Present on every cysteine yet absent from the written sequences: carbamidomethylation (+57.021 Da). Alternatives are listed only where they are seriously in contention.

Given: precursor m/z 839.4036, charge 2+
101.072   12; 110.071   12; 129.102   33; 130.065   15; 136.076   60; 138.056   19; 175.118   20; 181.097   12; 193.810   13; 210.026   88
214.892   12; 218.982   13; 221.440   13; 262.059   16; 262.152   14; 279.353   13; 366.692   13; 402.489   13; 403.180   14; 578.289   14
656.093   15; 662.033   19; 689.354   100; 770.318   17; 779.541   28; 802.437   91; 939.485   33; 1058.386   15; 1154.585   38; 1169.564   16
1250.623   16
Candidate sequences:
* YCSINTHIGIEQSR, 0.90
Elemental formula: C70H112N22O24S; Error: -0.8 ppm; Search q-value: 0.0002
Annotation: 101.072 (immonium Q); 110.071 (immonium H); 136.076 (immonium Y); 175.118 (y1); 262.152 (y2); 689.354 (y6); 802.437 (y7); 1154.585 (y10)

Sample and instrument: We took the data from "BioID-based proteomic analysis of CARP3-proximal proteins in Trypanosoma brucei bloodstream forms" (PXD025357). The biological material was derived from Trypanosoma brucei. BioID streptavidin enrichment; short SDS-PAGE single band, reduction, alkylation, in-gel trypsin digest; nanoLC C18 108 min gradient on Q Exactive, positive mode, top-12 data-dependent HCD. Sample conditions: material: cells; time: bloodstream form. For digestion, trypsin was used. The peptides were measured on Q Exactive. Peaks come from MaxQuant's processed lists, in which most multiply charged fragments are given as 1+.